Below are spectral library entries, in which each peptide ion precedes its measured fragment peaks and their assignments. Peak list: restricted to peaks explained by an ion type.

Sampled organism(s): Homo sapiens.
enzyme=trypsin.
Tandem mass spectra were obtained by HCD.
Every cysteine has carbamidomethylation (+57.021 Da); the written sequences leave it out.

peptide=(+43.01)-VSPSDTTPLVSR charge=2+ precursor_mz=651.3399
115.087 16 a1
143.082 26 b1
157.097 15 int. SP-CO
175.119 3 y1
185.092 17 int. SP
187.107 4 int. VS
230.113 11 b2
262.151 15 y2
272.124 3 int. SPS
282.109 3 int. PSD-H2O
300.119 12 int. PSD
361.219 3 y3
387.151 7 int. SPSD
401.166 7 int. PSDT
479.254 3 y9-H2O^2
502.215 5 int. PSDTT
527.779 16 y10-H2O^2
536.785 100 y10^2
580.301 29 y11^2
672.405 17 y6
773.451 17 y7
888.476 19 y8
957.492 2 y9-H2O
975.510 24 y9
1072.563 22 y10
1159.589 10 y11
Certainty: near certain

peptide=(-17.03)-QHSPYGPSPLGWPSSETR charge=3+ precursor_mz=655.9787
136.077 2 imm(Y)
155.082 2 int. GP
159.093 38 imm(W)
175.120 5 y1
183.150 8 int. PL-CO
185.094 4 int. SP
211.145 2 int. PL
216.115 5 int. GW-CO
221.105 1 a2
244.110 4 int. GW
249.100 4 b2
268.167 6 int. PLG
276.169 8 y2
336.133 11 b3
338.669 24 y6^2
405.181 1 int. SPYG
410.177 5 b8-H2O^2
431.711 2 y7^2
432.210 2 y7^2 13C
454.247 4 int. PLGW
458.701 4 b9-H2O^2
467.709 1 b9^2
492.244 4 y4
565.291 2 y10^2
568.255 6 a5
579.278 18 y5
596.249 12 b5
653.270 12 b6
658.316 3 y6-H2O
676.330 100 y6
819.345 23 b8-H2O
837.353 13 b8
862.414 8 y7
919.432 26 y8
1047.496 5 b10
1048.500 5 b10 13C
1076.527 1 a11
1086.497 2 b11-H2O
1104.519 14 b11
Certainty: near certain

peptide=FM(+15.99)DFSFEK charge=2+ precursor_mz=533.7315
84.045 1 imm(E-H2O)
84.081 7 imm(K-NH3)
102.055 5 imm(E)
120.081 100 imm(F)
129.102 24 y1-H2O
130.086 10 y1-NH3
147.113 19 y1
231.112 14 b2-CH4SO
235.109 1 int. FS
258.144 8 y2-H2O
263.069 4 int. M(+15.99)D
276.155 9 y2
295.110 11 b2
332.124 1 int. DFS-H2O
346.138 4 b3-CH4SO
350.133 3 int. DFS
364.151 1 int. SFE
410.138 7 b3
423.223 8 y3
428.198 11 y7-CH4SO^2
451.685 1 y7-NH3^2
460.195 5 y7^2
501.732 28 precursor-CH4SO^2
510.258 10 y4
626.233 2 b5-H2O
644.237 1 b5
657.323 15 y5
727.306 1 b6-CH4SO
754.343 2 y6-H2O
772.350 54 y6
855.388 11 y7-CH4SO
919.387 18 y7
Certainty: near certain